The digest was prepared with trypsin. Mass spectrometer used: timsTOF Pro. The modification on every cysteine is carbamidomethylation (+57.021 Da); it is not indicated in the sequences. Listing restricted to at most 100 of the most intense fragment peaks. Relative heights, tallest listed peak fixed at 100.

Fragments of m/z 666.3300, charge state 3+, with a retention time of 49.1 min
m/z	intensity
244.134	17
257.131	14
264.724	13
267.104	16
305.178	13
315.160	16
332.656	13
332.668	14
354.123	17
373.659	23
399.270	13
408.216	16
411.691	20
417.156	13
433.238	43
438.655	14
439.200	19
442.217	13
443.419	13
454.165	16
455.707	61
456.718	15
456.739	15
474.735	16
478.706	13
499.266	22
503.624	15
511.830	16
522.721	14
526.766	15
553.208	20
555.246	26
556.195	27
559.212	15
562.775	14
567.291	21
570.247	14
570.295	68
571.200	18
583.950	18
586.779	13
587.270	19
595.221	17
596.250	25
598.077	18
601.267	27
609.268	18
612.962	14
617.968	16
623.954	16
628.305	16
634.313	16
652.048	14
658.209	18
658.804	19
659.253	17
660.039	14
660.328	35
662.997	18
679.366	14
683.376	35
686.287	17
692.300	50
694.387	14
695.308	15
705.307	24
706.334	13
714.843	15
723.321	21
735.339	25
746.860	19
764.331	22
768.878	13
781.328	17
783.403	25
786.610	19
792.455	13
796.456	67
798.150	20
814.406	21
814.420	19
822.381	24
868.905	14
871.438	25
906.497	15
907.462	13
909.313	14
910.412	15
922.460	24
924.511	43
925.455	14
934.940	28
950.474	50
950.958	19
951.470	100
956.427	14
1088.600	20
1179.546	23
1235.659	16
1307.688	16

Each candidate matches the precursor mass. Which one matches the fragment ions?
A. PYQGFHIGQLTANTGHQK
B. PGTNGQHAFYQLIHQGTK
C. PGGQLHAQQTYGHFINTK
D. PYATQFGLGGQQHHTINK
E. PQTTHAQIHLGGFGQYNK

B

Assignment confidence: secure, 99%
Peaks accounted for:
305.178 y3
373.659 b8-NH3^2+
433.238 y4
455.707 b9^2+
555.246 b6
570.295 y5
601.267 b11^2+
660.328 precursor-H2O^3+
683.376 y6
692.300 b7
796.456 y7
814.420 y14^2+
871.438 y15^2+
906.497 y8-H2O
910.412 b9
924.511 y8
950.474 y17^2+